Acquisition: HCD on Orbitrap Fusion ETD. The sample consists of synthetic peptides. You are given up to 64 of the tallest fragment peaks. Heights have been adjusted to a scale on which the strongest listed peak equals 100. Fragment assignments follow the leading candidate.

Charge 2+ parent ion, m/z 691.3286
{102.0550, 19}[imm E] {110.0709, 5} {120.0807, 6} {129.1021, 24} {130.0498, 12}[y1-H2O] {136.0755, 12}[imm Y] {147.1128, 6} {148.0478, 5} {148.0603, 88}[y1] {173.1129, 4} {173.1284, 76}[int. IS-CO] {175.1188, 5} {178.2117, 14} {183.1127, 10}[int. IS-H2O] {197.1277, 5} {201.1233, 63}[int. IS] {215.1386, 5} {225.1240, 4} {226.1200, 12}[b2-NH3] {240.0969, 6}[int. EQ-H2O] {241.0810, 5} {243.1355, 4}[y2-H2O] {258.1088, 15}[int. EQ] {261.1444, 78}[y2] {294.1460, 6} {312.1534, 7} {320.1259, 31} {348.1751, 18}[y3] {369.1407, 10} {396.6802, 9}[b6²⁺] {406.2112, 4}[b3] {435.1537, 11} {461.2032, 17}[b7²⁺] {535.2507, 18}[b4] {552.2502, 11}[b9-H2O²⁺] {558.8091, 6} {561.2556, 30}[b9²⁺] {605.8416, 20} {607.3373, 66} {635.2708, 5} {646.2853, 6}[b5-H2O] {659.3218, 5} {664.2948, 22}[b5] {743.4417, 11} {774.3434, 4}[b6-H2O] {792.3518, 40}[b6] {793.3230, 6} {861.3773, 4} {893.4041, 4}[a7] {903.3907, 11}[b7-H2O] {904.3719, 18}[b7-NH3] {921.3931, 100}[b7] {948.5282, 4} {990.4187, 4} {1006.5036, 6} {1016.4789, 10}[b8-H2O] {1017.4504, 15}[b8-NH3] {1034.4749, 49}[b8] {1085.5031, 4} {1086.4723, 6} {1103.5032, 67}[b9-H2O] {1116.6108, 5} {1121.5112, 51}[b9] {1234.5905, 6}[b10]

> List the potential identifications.
* KNYEEQEISLE	confident, 99%

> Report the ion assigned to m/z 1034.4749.
The peak at m/z 1034.4749 is the ion b8, which here means the first 8 residues (KNYEEQEI), charge 1+.